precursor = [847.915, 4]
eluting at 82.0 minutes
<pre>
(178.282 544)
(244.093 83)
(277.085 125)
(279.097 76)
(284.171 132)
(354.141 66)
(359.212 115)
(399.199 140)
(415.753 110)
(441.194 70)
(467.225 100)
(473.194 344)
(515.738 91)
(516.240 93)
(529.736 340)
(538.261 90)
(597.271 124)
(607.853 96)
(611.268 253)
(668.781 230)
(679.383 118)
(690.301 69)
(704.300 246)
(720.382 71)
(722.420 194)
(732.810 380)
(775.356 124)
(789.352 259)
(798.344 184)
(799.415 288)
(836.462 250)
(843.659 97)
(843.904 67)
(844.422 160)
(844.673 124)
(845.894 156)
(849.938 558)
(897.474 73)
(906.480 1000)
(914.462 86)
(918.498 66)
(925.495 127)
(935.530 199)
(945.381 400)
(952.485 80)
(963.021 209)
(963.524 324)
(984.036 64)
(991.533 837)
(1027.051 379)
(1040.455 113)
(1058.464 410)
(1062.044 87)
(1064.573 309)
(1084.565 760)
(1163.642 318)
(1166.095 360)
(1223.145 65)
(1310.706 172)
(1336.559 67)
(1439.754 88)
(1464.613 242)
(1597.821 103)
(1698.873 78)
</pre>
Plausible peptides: {"ESHLAMEM(+15.99)LYDAGIITSAEFVEVNPILDHK": 0.80, "ESHLAM(+15.99)EMLYDAGIITSAEFVEVNPILDHK": 0.15}
The peaks do not settle the modification site.
Marked peaks under the best match:
mz,ion
244.093,int DAG
277.085,int EM(+15.99)
279.097,int YD
284.171,y2+
354.141,b3+
399.199,y3+
467.225,b4+
473.194,b8++
529.736,b9++
538.261,b5+
611.268,b10++
668.781,b11++
704.300,b12++
720.382,y12++
722.420,y6+
732.810,b13++
789.352,b14++
798.344,b7+
799.415,y14++
836.462,y7+
843.659,parent-NH3++++
843.904,parent-NH3++++ isotope
845.894,b15++
849.938,y15++
897.474,y16-H2O++
906.480,y16++
918.498,y8-NH3+
935.530,y8+
945.381,b8+
963.021,y17++
963.524,y17++ isotope
991.533,y18++
1027.051,y19++
1040.455,b9-H2O+
1058.464,b9+
1064.573,y9+
1084.565,y20++
1163.642,y10+
1166.095,y21++
1310.706,y11+
1336.559,b11+
1439.754,y12+
1464.613,b13+
1597.821,y14+
1698.873,y15+

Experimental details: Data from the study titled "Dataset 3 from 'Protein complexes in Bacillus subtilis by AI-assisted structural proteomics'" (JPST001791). The sample is from Bacillus subtilis subsp. subtilis str. 168. Digested with trypsin. Instrument of acquisition: Orbitrap Fusion Lumos.